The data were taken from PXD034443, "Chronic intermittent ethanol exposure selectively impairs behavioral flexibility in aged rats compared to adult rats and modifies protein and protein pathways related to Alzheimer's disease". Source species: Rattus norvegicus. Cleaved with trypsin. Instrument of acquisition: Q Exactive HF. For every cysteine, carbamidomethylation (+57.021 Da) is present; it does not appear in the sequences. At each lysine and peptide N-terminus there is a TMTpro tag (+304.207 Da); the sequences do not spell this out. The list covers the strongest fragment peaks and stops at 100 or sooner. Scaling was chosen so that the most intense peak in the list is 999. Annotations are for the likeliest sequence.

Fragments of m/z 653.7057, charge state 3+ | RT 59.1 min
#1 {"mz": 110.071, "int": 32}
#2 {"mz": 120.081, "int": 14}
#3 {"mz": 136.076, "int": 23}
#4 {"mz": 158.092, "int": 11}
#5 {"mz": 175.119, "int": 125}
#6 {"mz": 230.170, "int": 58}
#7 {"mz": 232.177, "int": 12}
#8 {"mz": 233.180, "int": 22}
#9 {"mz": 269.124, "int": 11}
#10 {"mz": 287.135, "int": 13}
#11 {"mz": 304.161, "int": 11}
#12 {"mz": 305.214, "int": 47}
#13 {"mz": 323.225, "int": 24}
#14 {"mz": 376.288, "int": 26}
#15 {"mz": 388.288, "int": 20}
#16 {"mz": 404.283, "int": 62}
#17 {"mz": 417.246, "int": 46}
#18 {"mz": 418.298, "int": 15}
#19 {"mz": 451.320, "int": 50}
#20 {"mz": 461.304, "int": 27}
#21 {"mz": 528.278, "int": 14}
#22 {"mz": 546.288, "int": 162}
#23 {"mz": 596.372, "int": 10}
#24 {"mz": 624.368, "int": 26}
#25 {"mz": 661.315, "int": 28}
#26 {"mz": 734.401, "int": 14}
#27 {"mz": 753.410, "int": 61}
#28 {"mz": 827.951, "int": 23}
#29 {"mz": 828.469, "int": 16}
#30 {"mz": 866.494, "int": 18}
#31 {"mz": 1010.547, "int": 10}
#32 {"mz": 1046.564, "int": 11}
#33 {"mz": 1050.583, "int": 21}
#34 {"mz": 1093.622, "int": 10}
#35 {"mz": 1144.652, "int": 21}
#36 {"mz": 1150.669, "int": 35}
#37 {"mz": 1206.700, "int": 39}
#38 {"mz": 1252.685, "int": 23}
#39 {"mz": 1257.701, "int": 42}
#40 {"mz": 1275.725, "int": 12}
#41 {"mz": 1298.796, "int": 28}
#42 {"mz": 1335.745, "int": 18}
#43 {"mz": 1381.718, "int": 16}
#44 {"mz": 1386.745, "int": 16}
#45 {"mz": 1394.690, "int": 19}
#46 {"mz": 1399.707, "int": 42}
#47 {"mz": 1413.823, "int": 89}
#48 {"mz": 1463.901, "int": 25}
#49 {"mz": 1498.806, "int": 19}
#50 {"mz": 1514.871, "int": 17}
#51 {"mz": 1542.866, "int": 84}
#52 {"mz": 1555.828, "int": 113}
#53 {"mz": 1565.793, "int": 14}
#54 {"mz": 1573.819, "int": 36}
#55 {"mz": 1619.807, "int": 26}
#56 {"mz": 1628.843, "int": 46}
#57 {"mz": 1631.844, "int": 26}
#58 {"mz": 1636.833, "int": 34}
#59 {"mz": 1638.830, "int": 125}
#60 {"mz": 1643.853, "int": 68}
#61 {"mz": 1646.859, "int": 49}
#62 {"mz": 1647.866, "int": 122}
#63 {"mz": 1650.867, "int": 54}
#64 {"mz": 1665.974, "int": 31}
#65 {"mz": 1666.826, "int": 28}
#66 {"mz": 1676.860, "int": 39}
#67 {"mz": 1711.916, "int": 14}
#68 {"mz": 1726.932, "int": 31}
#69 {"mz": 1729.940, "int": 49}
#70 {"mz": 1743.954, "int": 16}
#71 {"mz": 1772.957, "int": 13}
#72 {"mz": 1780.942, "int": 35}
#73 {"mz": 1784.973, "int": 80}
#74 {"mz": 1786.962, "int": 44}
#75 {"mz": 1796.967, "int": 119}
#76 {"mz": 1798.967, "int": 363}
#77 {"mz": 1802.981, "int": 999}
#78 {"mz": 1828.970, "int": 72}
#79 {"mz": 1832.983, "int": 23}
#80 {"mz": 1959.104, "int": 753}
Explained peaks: imm. Y (136.076), y(1)-17 (158.092), y(1) (175.119), y(2)-17 (287.135), y(2) (304.161), cleaved tag (305.214), a(1) (376.288), b(1) (404.283), y(3) (417.246), b(2) (461.304), y(4)-18 (528.278), y(4) (546.288), a(3) (596.372), b(3) (624.368), y(5) (661.315), b(4) (753.410), b(5) (866.494), y(6) (1093.622), y(7) (1206.700), b(6) (1298.796), y(8) (1335.745), b(7) (1413.823), y(9) (1498.806), a(8) (1514.871), b(8) (1542.866), y(10) (1555.828), precursor (1959.104)
What it could be:
  VGYELKDEIER, 99%
PTMs: only the fixed ones | Chemical formula: C75[13C]14H145N17[15N]4O27 | Calculated monoisotopic mass: 1958.0970 Da | Mass error: -0.9 ppm | Bond coverage: 10 of 10 | Protein: U4/U6 small nuclear ribonucleoprotein Prp31 (Prpf31, A6KS26) | Location: 316-326